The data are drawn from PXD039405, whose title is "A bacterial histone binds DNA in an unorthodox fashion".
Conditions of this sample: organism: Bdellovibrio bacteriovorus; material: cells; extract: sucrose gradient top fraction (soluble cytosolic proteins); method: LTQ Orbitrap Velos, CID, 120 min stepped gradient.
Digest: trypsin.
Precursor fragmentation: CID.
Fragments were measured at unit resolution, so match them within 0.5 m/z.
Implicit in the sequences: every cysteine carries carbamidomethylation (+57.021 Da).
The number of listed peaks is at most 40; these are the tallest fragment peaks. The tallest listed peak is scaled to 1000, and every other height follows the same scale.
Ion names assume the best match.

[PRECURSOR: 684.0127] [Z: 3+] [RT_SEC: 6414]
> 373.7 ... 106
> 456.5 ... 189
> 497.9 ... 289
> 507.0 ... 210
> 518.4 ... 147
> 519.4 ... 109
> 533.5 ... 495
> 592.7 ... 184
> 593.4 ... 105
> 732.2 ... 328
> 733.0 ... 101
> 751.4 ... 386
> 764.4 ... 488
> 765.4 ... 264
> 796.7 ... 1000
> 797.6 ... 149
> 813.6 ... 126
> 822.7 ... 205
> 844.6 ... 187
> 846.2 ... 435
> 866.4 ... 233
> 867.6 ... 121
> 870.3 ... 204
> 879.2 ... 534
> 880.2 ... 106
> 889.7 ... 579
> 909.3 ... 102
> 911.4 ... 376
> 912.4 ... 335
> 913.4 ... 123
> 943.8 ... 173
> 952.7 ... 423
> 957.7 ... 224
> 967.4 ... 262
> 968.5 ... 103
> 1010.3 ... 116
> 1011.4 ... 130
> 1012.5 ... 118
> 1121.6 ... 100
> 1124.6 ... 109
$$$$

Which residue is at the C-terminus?
K = lysine.

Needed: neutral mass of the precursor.
The m/z less the proton mass (1.00728), all multiplied by 3, is 2049.016 Da.

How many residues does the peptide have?
19 amino acid residues.

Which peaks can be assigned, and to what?
751.4 -> y_7+ | 866.4 -> y_8+ +D | 967.4 -> y_9+ +T | 764.4 -> b_7+ | 911.4 -> b_8+ +F | 456.5 -> b_8++ | 507.0 -> b_9++ +T | 592.7 -> b_11++ +AT | 822.7 -> b_16++ | 879.2 -> b_17++ +L | 952.7 -> b_18++ +F | 1121.6 -> y_11-H2O+ | 497.9 -> b_9-H2O++ | 533.5 -> b_10-H2O++ | 765.4 -> b_7+ 13C | 867.6 -> y_8+ 13C | 968.5 -> y_9+ 13C

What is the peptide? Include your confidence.
HIQNATVFTATDGSEALFK
Est. probability: 0.99